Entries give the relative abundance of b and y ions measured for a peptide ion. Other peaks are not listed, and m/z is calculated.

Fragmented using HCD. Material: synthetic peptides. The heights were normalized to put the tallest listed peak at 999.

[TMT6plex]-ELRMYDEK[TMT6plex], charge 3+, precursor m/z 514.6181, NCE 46
[253.163, 381] [y2^2]  [314.703, 315] [b3^2]
[359.213, 999] [b1]  [376.276, 749] [y1]
[461.755, 39] [b5^2]  [472.297, 500] [b2]
[505.318, 710] [y2]  [519.268, 421] [b6^2]
[592.321, 131] [y7^2]  [620.345, 460] [y3]
[783.409, 263] [y4]  [914.449, 118] [y5]
[1037.529, 39] [b6]

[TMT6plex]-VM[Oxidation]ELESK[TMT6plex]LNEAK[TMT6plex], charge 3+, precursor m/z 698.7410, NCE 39
[329.239, 999] [b1]  [376.276, 719] [y1]
[447.313, 809] [y2]  [476.274, 70] [b2]
[576.355, 280] [y3]  [580.874, 290] [y6^2]
[605.317, 70] [b3]  [624.390, 619] [y7^2]
[646.370, 170] [b7^2]  [688.911, 280] [y8^2]
[690.398, 609] [y4]  [702.912, 60] [b8^2]
[718.401, 60] [b4]  [745.453, 350] [y9^2]
[759.934, 40] [b9^2]  [803.482, 330] [y5]
[809.974, 210] [y10^2]  [824.455, 90] [b10^2]
[847.443, 70] [b5]  [859.974, 60] [b11^2]
[883.492, 90] [y11^2]  [1247.772, 40] [y7]

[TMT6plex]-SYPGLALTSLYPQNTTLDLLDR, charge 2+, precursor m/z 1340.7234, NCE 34
[175.119, 559] [y1]  [317.202, 490] [b1]
[403.230, 100] [y3]  [480.266, 999] [b2]
[516.314, 779] [y4]  [631.341, 80] [y5]
[634.340, 130] [b4]  [744.425, 100] [y6]
[747.424, 430] [b5]  [818.461, 370] [b6]
[931.545, 320] [b7]  [1032.593, 230] [b8]
[1060.563, 80] [y9]  [1119.625, 160] [b9]
[1182.626, 90] [y21^2]  [1232.709, 350] [b10]
[1285.675, 829] [y11]  [1395.772, 450] [b11]
[1448.738, 310] [y12]  [1749.902, 90] [y15]

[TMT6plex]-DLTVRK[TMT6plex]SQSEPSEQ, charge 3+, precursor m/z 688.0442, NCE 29
[147.076, 999] [y1]  [345.197, 500] [b1]
[460.204, 999] [y4]

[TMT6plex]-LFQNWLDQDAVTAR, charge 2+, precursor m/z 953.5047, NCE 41
[175.119, 509] [y1]  [246.156, 110] [y2]
[343.254, 709] [b1]  [347.204, 100] [y3]
[446.272, 80] [y4]  [490.323, 380] [b2]
[517.309, 999] [y5]  [618.381, 320] [b3]
[632.336, 70] [y6]  [732.424, 539] [b4]
[760.395, 490] [y7]  [875.422, 90] [y8]
[918.503, 180] [b5]  [988.506, 70] [y9]
[1031.588, 70] [b6]  [1146.615, 100] [b7]
[1174.585, 70] [y10]  [1288.628, 50] [y11]
[1389.700, 50] [b9]  [1416.687, 20] [y12]
[1563.755, 40] [y13]

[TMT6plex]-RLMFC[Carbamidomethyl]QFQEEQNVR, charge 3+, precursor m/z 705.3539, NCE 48
[175.119, 999] [y1]  [193.639, 480] [b1^2]
[250.181, 140] [b2^2]  [274.187, 230] [y2]
[315.702, 170] [b3^2]  [386.271, 320] [b1]
[388.230, 150] [y3]  [389.236, 150] [b4^2]
[469.251, 210] [b5^2]  [499.355, 80] [b2]
[516.289, 250] [y4]  [533.280, 270] [b6^2]
[606.815, 120] [b7^2]  [630.396, 100] [b3]
[645.331, 180] [y5]  [670.844, 50] [b8^2]
[735.365, 20] [b9^2]  [774.374, 150] [y6]
[777.464, 90] [b4]  [902.433, 60] [y7]
[937.495, 80] [b5]  [1049.501, 60] [y8]
[1065.553, 50] [b6]

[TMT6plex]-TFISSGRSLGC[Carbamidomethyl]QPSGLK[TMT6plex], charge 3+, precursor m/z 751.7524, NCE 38
[317.210, 20] [y4^2]  [331.218, 549] [b1]
[365.737, 150] [y5^2]  [376.276, 879] [y1]
[478.286, 390] [b2]  [489.360, 160] [y2]
[489.782, 170] [b7^2]  [509.781, 10] [y7^2]
[533.298, 50] [b8^2]  [546.381, 310] [y3]
[589.840, 20] [b9^2]  [591.370, 290] [b3]
[618.351, 40] [b10^2]  [633.413, 280] [y4]
[678.402, 140] [b4]  [698.366, 80] [b11^2]
[730.466, 999] [y5]  [744.911, 50] [y12^2]
[762.396, 240] [b12^2]  [765.434, 80] [b5]
[788.427, 50] [y13^2]  [810.922, 30] [b13^2]
[822.456, 60] [b6]  [831.943, 220] [y14^2]
[854.438, 50] [b14^2]  [858.525, 50] [y6]
[882.949, 110] [b15^2]  [888.485, 160] [y15^2]
[939.491, 70] [b16^2]  [962.020, 220] [y16^2]
[978.557, 20] [b7]  [1018.555, 50] [y7]
[1075.577, 90] [y8]  [1188.661, 30] [y9]
[1275.693, 40] [y10]  [1395.725, 20] [b11]
[1523.784, 20] [b12]

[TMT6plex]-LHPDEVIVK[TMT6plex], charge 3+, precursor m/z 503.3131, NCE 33
[240.660, 20] [b2^2]  [343.254, 110] [b1]
[344.252, 10] [y4^2]  [346.700, 430] [b4^2]
[376.276, 370] [y1]  [411.221, 999] [b5^2]
[460.756, 470] [b6^2]  [475.344, 649] [y2]
[480.313, 400] [b2]  [514.813, 20] [y7^2]
[517.298, 30] [b7^2]  [588.428, 320] [y3]
[687.497, 60] [y4]  [692.393, 20] [b4]
[816.539, 30] [y5]  [821.435, 50] [b5]
[920.504, 40] [b6]  [931.566, 10] [y6]

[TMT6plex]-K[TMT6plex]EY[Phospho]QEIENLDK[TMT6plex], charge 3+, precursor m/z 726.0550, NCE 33
[294.218, 140] [b1^2]  [358.739, 210] [b2^2]
[376.276, 949] [y1]  [480.254, 150] [b3^2]
[491.303, 629] [y2]  [544.283, 210] [b4^2]
[604.387, 280] [y3]  [608.804, 999] [b5^2]
[665.346, 909] [b6^2]  [718.430, 669] [y4]
[729.868, 919] [b7^2]  [786.889, 689] [b8^2]
[843.431, 280] [b9^2]  [847.472, 460] [y5]
[900.945, 440] [b10^2]  [960.556, 240] [y6]
[1089.599, 110] [y7]

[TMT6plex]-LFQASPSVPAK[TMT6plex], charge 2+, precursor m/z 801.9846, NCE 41
[343.254, 679] [b1]  [376.276, 450] [y1]
[447.313, 100] [y2]  [490.323, 400] [b2]
[544.366, 999] [y3]  [618.381, 500] [b3]
[643.434, 80] [y4]  [689.418, 270] [b4]
[730.466, 30] [y5]  [776.450, 200] [b5]
[827.519, 120] [y6]  [914.551, 30] [y7]
[960.535, 90] [b7]  [985.588, 10] [y8]
[1059.604, 20] [b8]